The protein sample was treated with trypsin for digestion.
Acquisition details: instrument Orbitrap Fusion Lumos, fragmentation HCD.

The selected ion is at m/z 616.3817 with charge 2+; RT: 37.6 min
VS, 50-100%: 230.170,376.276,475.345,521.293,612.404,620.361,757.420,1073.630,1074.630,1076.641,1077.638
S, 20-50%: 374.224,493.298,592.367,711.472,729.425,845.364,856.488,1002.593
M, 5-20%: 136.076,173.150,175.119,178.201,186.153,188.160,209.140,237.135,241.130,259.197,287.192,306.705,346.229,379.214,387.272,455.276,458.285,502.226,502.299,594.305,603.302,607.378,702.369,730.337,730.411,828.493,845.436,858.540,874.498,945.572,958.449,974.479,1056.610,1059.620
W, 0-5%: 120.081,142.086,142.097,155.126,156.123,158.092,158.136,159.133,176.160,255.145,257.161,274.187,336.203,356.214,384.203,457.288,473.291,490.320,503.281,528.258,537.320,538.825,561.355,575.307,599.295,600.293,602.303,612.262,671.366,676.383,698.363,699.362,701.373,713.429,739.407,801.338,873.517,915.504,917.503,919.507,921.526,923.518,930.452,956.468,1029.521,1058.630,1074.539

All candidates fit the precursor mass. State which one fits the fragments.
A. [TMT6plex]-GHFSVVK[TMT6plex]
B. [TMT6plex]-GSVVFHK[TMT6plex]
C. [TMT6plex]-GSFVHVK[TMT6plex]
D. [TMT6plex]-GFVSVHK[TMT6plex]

C, peptide [TMT6plex]-GSFVHVK[TMT6plex].

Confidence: 0.99
Assigned peaks: b5 at 757.42 | b4 at 620.36 | y3 at 612.40 | y1 at 376.28 | b3 at 521.29 | cleaved tag at 230.17 | y2 at 475.35 | a4 at 592.37 | b6 at 856.49 | a5 at 729.43 | a3 at 493.30 | b2 at 374.22 | y4 at 711.47 | internal VH at 237.14 | b1 at 287.19 | a6 at 828.49 | a2 at 346.23 | parent-H2O 2+ at 607.38 | y6 at 945.57 | y5 at 858.54 | a1 at 259.20 | b5 2+ at 379.21 | internal VH-CO at 209.14 | immonium F at 120.08 | b3-H2O at 503.28 | b5-H2O at 739.41 | internal VHV at 336.20 | b2-H2O at 356.21 | internal FVH at 384.20 | y6 2+ at 473.29